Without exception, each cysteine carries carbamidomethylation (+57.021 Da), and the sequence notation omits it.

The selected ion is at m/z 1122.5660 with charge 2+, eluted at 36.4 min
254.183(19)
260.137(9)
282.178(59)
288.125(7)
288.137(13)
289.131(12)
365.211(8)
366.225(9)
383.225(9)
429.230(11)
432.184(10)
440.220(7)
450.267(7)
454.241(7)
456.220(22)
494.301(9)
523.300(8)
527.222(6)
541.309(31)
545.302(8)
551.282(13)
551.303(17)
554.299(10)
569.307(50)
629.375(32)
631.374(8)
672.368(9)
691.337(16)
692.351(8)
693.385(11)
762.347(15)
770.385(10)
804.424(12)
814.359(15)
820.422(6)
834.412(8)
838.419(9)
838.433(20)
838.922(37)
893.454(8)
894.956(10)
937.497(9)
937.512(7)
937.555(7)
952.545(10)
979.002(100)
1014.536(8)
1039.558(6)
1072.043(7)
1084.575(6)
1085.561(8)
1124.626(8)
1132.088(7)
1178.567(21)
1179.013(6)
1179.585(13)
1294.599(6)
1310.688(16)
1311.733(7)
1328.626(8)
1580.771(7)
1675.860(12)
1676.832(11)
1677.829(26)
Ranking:
* TWPALPATLDSAFEDPQTKR (confidence 90%)
Modifications: none; Chemical formula: C101H154N26O32; Matched intensity: 48%; Backbone bonds with an ion: 7 of 19; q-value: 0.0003; Species: Mus musculus; Observed mass: 2243.117 Da; Residues the ladder does not order: P3-A4, P6-T8, L9-D10, S11-D15, P16-R20
Assigned peaks: [(260.137, "a2"), (282.178, "internal PAL"), (288.137, "b2"), (383.225, "internal LPAT"), (450.267, "internal PALPA"), (456.220, "b4"), (541.309, "a5"), (551.303, "b5-H2O"), (569.307, "b5"), (629.375, "y5"), (820.422, "b8-H2O"), (838.419, "y15++"), (838.433, "b8"), (894.956, "y16++"), (979.002, "y18++"), (1072.043, "y19++"), (1178.567, "y10"), (1675.860, "y15")]

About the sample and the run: Species of origin: Mus musculus. Experimental condition: material: spleen macrophages; health: beta-thalassemia; genotype: Hbbth3/+ (heterozygous beta1/beta2 globin deletion). Proteins were digested with trypsin. MS instrument: timsTOF Pro 2.